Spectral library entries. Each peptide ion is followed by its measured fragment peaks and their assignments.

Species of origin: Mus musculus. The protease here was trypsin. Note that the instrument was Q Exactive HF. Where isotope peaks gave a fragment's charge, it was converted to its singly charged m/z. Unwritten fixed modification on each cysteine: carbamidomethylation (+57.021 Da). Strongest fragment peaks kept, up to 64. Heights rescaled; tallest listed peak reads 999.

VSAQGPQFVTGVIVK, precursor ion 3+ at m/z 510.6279
    (101.072,121) = Imm-Q
    (104.131,30)
    (111.045,41)
    (115.087,25)
    (118.478,36)
    (120.081,999) = Imm-F
    (127.087,49) = internal-GP-CO
    (129.103,163) = y1-H2O
    (130.087,115) = y1-NH3
    (130.131,26)
    (133.086,370)
    (136.076,63)
    (147.113,145) = y1
    (155.082,25) = internal-GP
    (157.097,166) = internal-GV
    (157.134,25)
    (157.737,25)
    (159.077,24) = internal-SA
    (159.092,37)
    (159.113,27) = a2
    (169.098,26) = b2-H2O
    (169.134,34)
    (172.108,50) = internal-AQ-CO
    (173.129,73)
    (177.113,120)
    (185.093,163)
    (187.108,180) = b2
    (195.123,49)
    (200.103,43) = internal-AQ
    (200.140,38)
    (219.149,92)
    (226.119,130) = internal-PQ
    (228.222,141)
    (229.119,46)
    (230.078,50)
    (233.079,573)
    (236.172,26)
    (239.150,68)
    (240.135,39) = b3-H2O
    (246.182,107) = y2
    (249.124,28)
    (258.145,175) = b3
    (283.140,78) = internal-QGP
    (284.161,49)
    (343.235,35)
    (359.266,57) = y3
    (371.229,140) = internal-TGVI
    (386.204,30) = b4
    (388.299,23)
    (397.394,38)
    (422.186,25)
    (443.226,54) = b5
    (456.322,26)
    (495.924,26)
    (515.356,175) = y5
    (527.746,23)
    (616.404,395) = y6
    (668.337,32) = b7
    (715.472,144) = y7
    (736.463,87)
    (815.404,33) = b8
    (835.529,30)
    (862.542,75) = y8
    (1176.101,30)
Est. probability: 99%